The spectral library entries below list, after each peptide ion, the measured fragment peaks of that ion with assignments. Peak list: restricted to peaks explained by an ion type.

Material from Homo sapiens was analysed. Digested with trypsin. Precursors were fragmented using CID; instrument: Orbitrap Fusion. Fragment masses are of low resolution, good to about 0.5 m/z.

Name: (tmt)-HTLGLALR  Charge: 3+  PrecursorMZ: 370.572
234.80[5%] = b2 2+
282.29[8%] = b3-H2O 2+
288.25[2%] = y2
291.33[11%] = b3 2+
319.86[7%] = b4 2+
339.28[2%] = a1
359.28[7%] = y3
360.29[1%] = y3 iso1
364.70[100%] = p-H2O 3+
450.31[5%] = b2-H2O
451.26[1%] = b2-H2O iso1
472.31[3%] = y4
529.42[38%] = y5
530.46[6%] = y5 iso1
638.26[2%] = b4
Probability: 98%